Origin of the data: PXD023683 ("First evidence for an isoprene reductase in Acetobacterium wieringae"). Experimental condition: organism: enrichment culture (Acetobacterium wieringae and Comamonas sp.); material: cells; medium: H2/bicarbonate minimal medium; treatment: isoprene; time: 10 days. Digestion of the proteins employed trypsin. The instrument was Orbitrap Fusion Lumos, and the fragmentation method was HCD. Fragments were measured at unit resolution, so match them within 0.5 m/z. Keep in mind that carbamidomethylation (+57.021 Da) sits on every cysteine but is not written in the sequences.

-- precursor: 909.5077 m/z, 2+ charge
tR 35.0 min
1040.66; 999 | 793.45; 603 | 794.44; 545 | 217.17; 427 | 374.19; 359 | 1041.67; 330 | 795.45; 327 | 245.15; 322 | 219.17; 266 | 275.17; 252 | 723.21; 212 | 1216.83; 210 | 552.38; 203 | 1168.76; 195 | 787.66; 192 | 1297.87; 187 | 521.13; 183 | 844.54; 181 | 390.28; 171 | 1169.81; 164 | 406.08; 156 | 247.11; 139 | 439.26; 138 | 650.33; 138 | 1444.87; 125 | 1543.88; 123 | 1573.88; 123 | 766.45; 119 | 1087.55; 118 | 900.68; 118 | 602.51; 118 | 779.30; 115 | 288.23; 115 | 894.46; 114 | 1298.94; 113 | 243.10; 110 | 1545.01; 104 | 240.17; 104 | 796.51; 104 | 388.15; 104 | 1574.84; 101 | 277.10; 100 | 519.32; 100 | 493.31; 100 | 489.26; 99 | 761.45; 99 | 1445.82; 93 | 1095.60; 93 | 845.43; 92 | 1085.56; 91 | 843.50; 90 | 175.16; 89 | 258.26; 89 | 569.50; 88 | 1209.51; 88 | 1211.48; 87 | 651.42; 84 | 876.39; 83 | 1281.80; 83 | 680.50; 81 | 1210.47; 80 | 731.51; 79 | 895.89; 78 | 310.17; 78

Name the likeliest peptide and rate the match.
MIEFEKPVIEIVDKK (0.99)

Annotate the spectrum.
217.17: a2
245.15: b2
258.26: y2-NH3
275.17: y2
374.19: b3
390.28: y3
489.26: y4
493.31: a4
521.13: b4 or y9++
602.51: y5
650.33: b5
723.21: y12++
731.51: y6
761.45: b6-NH3
787.66: y13++
844.54: y7
845.43: y7 M+1
900.68: prec-H2O++
1040.66: y9
1041.67: y9 M+1
1087.55: b9
1168.76: y10
1169.81: y10 M+1
1297.87: y11
1298.94: y11 M+1
1444.87: y12
1445.82: y12 M+1
1543.88: b13
1545.01: b13 M+1
1573.88: y13
1574.84: y13 M+1

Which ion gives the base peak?
The annotation at m/z 1040.66 is y9, which stands for the last 9 residues (PVIEIVDKK), charge 1+.

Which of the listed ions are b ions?
b2, b3, b5, b9 and b13.